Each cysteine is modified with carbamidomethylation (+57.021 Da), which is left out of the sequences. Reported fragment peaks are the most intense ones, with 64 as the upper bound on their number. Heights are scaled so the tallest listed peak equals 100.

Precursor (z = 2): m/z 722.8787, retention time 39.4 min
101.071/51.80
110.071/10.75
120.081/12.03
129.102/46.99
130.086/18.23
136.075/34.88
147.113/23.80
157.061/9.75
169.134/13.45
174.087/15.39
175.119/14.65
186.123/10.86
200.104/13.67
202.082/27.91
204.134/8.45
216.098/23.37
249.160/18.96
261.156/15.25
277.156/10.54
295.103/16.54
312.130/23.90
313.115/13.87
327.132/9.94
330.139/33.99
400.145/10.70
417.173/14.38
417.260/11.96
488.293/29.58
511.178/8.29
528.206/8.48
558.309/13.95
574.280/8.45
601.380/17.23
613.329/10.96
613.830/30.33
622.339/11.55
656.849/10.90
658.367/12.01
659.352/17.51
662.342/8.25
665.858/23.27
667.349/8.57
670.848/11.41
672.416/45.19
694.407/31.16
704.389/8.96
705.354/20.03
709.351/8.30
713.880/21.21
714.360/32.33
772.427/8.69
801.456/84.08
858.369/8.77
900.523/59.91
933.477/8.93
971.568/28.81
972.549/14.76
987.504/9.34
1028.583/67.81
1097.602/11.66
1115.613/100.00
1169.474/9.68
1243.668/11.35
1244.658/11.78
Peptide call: NSQSGAVEALARGGK
Confidence: confident, 99%
Mods: none; Chemical formula: C58H101N21O22; Calculated monoisotopic mass: 1443.7430 Da; Backbone bonds with an ion: 14 of 14; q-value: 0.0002; Precursor neutral mass: 1443.743 Da
Fragment matches:
101.07	immonium Q
129.10	y1-H2O
130.09	y1-NH3
147.11	y1
174.09	a2
186.12	y2-H2O
202.08	b2
204.13	y2
216.10	internal SQ
261.16	y3
312.13	b3-H2O
313.12	b3-NH3
330.14	b3
400.15	b4-NH3
417.17	b4
417.26	y4
488.29	y5
528.21	b6-NH3
558.31	y12^2
601.38	y6
613.33	y13-H2O^2
613.83	y13-NH3^2
622.34	y13^2
656.85	y14-H2O^2
665.86	y14^2
672.42	y7
713.88	precursor-H2O^2
714.36	precursor-NH3^2
801.46	y8
900.52	y9
971.57	y10
1028.58	y11
1097.60	y12-H2O
1115.61	y12
1243.67	y13

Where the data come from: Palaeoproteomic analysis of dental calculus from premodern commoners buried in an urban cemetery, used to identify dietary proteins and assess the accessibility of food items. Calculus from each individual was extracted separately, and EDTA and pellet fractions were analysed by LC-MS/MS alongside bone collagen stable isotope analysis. Conditions of this sample: organism: Homo sapiens; material: dental calculus (archaeological). Digestion protease: trypsin. Fragmentation: HCD; instrument: Q Exactive Plus.